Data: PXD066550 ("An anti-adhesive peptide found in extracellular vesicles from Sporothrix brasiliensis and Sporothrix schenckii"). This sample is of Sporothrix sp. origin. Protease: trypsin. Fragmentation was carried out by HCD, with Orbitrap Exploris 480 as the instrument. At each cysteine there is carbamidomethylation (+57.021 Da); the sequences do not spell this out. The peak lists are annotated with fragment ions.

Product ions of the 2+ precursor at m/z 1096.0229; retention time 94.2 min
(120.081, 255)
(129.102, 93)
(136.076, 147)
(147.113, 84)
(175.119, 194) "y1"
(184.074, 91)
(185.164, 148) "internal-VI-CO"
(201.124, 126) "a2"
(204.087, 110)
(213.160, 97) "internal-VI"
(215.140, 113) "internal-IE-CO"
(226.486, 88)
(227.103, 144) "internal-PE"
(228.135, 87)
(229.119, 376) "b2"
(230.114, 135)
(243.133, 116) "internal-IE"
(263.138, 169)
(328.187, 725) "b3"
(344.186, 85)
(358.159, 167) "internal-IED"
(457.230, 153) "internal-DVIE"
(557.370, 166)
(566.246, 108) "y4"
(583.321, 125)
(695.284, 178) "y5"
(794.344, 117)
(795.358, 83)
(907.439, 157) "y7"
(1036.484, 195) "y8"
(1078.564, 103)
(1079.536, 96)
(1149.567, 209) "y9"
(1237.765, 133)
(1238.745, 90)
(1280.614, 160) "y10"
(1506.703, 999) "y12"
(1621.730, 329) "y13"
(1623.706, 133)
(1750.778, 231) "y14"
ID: IDVIEDPEMLELVEMEMR
Chance of being right: 0.99
PTMs: none | Chemical formula: C93H155N21O33S3 | Monoisotopic mass: 2190.0258 Da | Intensity explained: 67% | Cleavages seen: 12 of 17 | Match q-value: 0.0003 | Neutral mass: 2190.031 Da | Order not shown by the fragments: I1-D2, P7-E8, L12-V13, M15-M17